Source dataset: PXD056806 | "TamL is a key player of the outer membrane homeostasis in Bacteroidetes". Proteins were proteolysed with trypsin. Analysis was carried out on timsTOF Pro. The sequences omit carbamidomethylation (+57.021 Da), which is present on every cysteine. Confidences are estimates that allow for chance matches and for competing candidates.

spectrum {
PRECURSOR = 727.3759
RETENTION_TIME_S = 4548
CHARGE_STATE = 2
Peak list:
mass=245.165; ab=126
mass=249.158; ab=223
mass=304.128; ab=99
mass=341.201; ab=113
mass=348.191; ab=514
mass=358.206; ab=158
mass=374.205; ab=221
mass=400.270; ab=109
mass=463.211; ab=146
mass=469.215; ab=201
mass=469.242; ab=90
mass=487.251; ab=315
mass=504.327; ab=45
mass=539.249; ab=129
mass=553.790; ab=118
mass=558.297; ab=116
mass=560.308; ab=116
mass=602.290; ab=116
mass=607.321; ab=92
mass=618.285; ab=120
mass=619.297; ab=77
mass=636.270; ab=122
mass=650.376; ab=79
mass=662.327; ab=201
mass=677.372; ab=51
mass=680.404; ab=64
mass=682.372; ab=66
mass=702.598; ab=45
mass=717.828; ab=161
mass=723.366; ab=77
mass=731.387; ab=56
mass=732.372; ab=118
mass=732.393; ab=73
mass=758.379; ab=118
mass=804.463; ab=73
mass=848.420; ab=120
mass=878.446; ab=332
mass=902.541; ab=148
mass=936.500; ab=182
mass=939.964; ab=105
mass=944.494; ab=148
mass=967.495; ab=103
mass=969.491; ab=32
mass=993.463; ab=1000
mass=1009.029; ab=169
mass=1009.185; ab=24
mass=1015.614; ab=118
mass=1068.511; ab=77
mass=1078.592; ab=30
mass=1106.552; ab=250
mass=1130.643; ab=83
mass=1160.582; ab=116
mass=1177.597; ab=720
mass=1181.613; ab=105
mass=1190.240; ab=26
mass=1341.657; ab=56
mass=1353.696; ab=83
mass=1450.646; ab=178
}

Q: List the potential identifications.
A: IYAIDFIMEPNK 0.99

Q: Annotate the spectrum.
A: 358.206 [y3]; 487.251 [y4]; 618.285 [y5]; 731.387 [y6]; 878.446 [y7]; 993.463 [y8]; 1106.552 [y9]; 553.790 [y9(2+)]; 1177.597 [y10]; 348.191 [b3]; 723.366 [b6]; 967.495 [b8]; 469.242 [y4-H2O]; 1160.582 [y10-NH3]; 662.327 [y11-NH3(2+)]; 558.297 [b5-H2O]; 249.158 [a2]

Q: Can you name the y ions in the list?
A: y3, y4, y5, y6, y7, y8, y9 and y10.

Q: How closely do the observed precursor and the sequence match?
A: The calculated value is m/z 727.3734, and the resulting error is +3.4 ppm.